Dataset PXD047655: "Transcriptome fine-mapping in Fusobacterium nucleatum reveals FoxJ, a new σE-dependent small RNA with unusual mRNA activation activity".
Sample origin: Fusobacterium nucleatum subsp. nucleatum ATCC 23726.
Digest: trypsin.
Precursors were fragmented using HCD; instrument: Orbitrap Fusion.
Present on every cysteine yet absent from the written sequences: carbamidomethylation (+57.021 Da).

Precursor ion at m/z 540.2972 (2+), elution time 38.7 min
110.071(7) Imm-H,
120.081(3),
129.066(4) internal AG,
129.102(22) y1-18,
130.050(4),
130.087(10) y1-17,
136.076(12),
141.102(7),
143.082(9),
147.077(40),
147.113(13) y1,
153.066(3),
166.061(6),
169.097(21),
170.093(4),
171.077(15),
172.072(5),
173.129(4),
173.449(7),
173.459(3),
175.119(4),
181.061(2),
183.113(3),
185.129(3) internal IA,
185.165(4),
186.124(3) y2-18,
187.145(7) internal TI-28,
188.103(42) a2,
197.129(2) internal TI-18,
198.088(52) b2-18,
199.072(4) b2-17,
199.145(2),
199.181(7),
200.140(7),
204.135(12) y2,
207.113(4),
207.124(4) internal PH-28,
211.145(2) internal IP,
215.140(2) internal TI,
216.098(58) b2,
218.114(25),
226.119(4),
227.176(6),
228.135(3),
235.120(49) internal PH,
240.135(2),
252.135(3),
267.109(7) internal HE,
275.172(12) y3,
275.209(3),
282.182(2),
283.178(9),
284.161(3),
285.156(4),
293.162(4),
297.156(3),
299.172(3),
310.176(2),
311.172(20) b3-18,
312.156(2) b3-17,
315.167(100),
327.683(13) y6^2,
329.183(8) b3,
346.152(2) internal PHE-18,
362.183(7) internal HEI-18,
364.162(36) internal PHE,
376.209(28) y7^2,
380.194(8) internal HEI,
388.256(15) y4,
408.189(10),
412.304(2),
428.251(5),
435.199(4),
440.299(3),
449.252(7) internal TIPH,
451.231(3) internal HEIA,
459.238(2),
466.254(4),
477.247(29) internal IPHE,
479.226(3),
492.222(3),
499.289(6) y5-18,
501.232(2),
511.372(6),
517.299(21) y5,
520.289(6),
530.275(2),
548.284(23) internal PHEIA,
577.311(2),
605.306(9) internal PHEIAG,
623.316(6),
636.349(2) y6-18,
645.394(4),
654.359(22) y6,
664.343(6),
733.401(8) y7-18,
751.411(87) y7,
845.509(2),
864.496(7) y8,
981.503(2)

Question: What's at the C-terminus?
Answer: Lysine (K).

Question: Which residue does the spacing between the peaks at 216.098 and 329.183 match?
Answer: Spacing 113.085 -> leucine or isoleucine (L/I), residue mass 113.084.

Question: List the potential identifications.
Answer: NTIPHEIAGK
Estimated confidence: high, 99%

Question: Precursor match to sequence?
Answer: With a calculated m/z of 540.2958, the error comes to +2.5 ppm.